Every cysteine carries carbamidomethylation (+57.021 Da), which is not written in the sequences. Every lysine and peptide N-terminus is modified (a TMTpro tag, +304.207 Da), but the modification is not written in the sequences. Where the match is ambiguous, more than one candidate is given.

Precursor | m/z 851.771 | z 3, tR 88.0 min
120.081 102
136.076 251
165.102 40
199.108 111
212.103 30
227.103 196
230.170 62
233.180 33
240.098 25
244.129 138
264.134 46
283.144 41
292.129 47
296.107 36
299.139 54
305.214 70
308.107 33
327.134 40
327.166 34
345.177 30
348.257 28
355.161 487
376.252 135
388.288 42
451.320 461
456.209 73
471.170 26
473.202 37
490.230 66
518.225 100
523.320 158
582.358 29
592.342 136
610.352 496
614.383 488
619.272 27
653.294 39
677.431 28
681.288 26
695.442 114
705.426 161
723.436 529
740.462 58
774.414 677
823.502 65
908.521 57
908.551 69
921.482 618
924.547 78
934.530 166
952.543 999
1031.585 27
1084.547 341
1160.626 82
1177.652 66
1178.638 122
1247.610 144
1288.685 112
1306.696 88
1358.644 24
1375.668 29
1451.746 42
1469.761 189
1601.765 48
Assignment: AFSIQTPEQYYFCYK, 99%
Formula: C108[13C]14H175N21[15N]4O32S
Explained intensity: 89%
Backbone bonds with an ion: 12 of 14
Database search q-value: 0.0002
Protein match: Tyrosine-protein phosphatase non-receptor type 9 (Ptpn9, Q641Z2)
Protein positions: 555-569
Precursor neutral mass: 2552.291 Da
Order not shown by the fragments: Q5-T6, P7-E8
Identified fragments:
120.081 immonium F
136.076 immonium Y
199.108 TP internal
227.103 PE internal
264.134 QY-CO internal
292.129 QY internal
299.139 YY-CO internal
305.214 tag ion
308.107 FC internal
327.134 YY internal
327.166 QTP internal
348.257 a1
355.161 PEQ internal
376.252 b1
451.320 y1
456.209 QTPE internal
471.170 YFC internal
518.225 PEQY internal
523.320 b2
582.358 a3
592.342 b3-H2O
610.352 b3
614.383 y2
681.288 PEQYY internal
695.442 a4
705.426 b4-H2O
723.436 b4
774.414 y3
921.482 y4
924.547 a6
934.530 b6-H2O
952.543 b6
1031.585 b7-H2O
1084.547 y5
1160.626 b8-H2O
1178.638 b8
1247.610 y6
1288.685 b9-H2O
1306.696 b9
1358.644 y7-NH3
1375.668 y7
1451.746 b10-H2O
1469.761 b10
1601.765 y9

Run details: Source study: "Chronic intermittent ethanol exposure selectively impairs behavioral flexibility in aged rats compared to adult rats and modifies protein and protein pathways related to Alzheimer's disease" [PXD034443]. Organism: Rattus norvegicus. Conditions of this sample: material: hippocampus; time: young adult (8 weeks old at start); tmt mix: ethanol gavage and water gavage rats; fraction: 13. Proteins were cut into peptides with trypsin. Recorded on Q Exactive HF.